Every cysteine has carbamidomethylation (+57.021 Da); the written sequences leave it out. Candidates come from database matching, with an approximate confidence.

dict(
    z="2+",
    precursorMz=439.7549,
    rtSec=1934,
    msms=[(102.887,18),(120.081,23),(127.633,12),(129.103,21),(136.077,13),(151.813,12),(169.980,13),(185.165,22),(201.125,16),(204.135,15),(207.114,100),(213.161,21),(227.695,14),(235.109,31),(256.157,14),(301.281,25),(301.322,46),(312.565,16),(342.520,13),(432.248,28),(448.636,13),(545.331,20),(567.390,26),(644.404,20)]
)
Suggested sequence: SFVLN[Deamidated]LGK
Estimated confidence: 0.95
Modified residues: deamidation on N5
Calculated mass: 877.4909 Da
Backbone bonds with an ion: 4 of 7
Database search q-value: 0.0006
Organism: Homo sapiens
Order taken from the database: S1-F2, N5-L6, G7-K8
Marked peaks: 207.114: a(2), 235.109: b(2), 432.248: y(4), 120.081: immonium F, 185.165: internal-VL-CO, 213.161: internal-VL, 129.103: y(1)-H2O, 644.404: y(6), 545.331: y(5), 204.135: y(2)

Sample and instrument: Sample from Homo sapiens. Pooled culture medium (50 µL) and cartilage tissue digested with trypsin; nanoLC (EASY-nLC 1000, PepMap C18 25 cm) coupled to Q Exactive HF-X, DDA, label-free top-3 peptide quantification in Proteome Discoverer. The sample: material: explant culture medium; clinical group: normal (Collins grade 0-1); treatment: no treatment; time: pooled medium days 3-21; medium: low-glucose phenol red-free DMEM. Enzyme: trypsin. Instrument used: Q Exactive HF-X. Fragmentation used: HCD.